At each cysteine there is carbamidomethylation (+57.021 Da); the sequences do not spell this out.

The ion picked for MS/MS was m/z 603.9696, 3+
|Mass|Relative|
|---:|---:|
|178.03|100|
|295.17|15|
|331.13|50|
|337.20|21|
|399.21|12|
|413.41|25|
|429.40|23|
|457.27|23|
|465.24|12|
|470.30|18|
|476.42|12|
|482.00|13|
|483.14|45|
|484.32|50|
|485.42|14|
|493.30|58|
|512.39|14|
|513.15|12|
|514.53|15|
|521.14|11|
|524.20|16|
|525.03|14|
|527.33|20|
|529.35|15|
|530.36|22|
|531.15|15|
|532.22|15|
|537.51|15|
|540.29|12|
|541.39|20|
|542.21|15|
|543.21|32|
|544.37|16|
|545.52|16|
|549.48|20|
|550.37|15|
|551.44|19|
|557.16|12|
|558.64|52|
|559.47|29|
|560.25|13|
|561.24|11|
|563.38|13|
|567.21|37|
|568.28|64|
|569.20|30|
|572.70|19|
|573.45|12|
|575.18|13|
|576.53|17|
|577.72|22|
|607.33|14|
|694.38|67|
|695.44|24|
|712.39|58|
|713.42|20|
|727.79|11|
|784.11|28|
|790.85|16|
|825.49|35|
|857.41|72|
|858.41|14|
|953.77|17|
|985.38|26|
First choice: NELLELIQYSPM[Oxidation]SEK - 98%
Mods: oxidation on M12
Formula: C79H128N18O28S
Calculated mass: 1808.8866 Da
Error: +0.2 ppm
Share of listed intensity explained: 34%
Precursor neutral mass: 1808.887 Da
Order taken from the database: N1-E2, E5-L6, P11-K15
Ion assignments: 607.33 [y_5], 694.38 [y_6 +S], 857.41 [y_7 +Y], 429.40 [y_7++], 985.38 [y_8 +Q], 493.30 [y_8++], 784.11 [y_13++], 470.30 [b_4], 712.39 [b_6 +EL], 825.49 [b_7 +I], 413.41 [b_7++], 558.64 [b_9++ +QY], 695.44 [y_6 M+1], 713.42 [b_6 M+1], 858.41 [y_7 M+1]

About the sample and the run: Taxonomy: Pseudomonas putida KT2440. Conditions of this sample: strain: KT2440; material: PHA granules; medium: M63 nitrogen-limited minimal medium with 15 mM sodium octanoate; time: 24 hours; extract: sucrose gradient granule isolation. Peptides were produced with trypsin as the protease. Spectra were acquired by CID fragmentation; the instrument was LTQ Orbitrap Velos. Expect fragment mass errors of up to 0.5 m/z.